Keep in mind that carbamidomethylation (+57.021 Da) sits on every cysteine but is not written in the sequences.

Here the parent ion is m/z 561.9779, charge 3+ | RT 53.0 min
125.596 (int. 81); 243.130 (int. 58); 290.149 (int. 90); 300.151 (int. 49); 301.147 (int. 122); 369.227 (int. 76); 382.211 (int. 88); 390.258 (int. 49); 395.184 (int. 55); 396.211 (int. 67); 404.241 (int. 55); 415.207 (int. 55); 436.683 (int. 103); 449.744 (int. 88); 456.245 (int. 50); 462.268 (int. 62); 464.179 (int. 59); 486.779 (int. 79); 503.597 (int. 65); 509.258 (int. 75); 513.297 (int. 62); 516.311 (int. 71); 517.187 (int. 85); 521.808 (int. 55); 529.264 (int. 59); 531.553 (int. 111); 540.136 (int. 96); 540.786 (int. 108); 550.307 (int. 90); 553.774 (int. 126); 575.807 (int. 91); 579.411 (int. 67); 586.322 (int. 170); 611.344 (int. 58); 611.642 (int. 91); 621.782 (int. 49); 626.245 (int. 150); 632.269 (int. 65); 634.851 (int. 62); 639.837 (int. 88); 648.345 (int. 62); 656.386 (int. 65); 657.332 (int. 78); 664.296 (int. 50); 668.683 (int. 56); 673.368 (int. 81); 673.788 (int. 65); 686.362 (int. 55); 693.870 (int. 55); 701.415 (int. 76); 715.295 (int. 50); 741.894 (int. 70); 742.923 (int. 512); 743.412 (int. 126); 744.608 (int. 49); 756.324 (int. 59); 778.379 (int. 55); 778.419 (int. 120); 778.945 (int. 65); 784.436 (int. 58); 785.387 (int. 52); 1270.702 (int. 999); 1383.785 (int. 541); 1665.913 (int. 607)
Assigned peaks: [(300.151, "int VEA"), (301.147, "b4"), (513.297, "b6"), (516.311, "y5"), (521.808, "y10++"), (540.786, "b11-NH3++"), (575.807, "b12-H2O++"), (586.322, "y11++"), (639.837, "b13-H2O++"), (742.923, "y14++"), (1270.702, "y12"), (1383.785, "y13")]
Sequence: GAATIVEAIRDAQVAAK
Conf.: very likely, 90%
Modifications: none
Molecular formula: C72H126N22O24
Precursor error: -11.7 ppm
Intensity explained: 40%
Cleavages seen: 6 of 16
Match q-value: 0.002
Neutral mass: 1682.912 Da
Residues the ladder does not order: G1-A3, A8-A12, Q13-K17

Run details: Proteolysis was carried out with trypsin.